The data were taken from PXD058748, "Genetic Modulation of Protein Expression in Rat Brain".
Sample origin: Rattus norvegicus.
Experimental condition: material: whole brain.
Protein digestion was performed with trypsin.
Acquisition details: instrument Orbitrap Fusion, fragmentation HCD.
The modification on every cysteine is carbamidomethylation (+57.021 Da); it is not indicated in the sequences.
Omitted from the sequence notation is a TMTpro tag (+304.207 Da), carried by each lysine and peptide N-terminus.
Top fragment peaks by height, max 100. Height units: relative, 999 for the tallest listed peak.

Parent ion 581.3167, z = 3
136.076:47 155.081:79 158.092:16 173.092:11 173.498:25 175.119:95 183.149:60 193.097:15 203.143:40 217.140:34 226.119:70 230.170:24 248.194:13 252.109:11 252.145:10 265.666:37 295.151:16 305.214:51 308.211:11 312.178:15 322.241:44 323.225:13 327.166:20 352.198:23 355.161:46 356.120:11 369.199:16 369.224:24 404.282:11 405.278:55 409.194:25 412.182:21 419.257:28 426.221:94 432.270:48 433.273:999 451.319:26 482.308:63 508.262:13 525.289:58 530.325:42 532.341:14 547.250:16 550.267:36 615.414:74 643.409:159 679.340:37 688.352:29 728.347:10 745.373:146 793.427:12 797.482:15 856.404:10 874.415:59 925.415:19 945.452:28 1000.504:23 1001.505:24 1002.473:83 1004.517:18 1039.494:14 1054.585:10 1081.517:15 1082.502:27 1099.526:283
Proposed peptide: QPLPGAEGYVGGHR (99%)
Modifications: only the fixed ones
Precursor error: +2.9 ppm
Intensity explained: 78%
Bond coverage: 13 of 13
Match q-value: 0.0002
Species: Rattus norvegicus
Order not shown by the fragments: none
Peak identities: {"imm. Y": 136.076, "int. PG": 155.081, "y1-NH3": 158.092, "y1": 175.119, "int. PGA": 226.119, "int. GGH": 252.109, "y2-NH3": 295.151, "tag ion": 305.214, "y2": 312.178, "int. PGAE": 355.161, "y3": 369.199, "a1": 405.278, "y4-NH3": 409.194, "int. PGAEG": 412.182, "y4": 426.221, "b1": 433.273, "y5-NH3": 508.262, "y5": 525.289, "b2": 530.325, "y11++": 550.267, "a3": 615.414, "b3": 643.409, "y6": 688.352, "y7-NH3": 728.347, "y7": 745.373, "b5": 797.482, "y8-H2O": 856.404, "y8": 874.415, "y9": 945.452, "y10": 1002.473, "b8": 1054.585, "y11-H2O": 1081.517, "y11-NH3": 1082.502, "y11": 1099.526}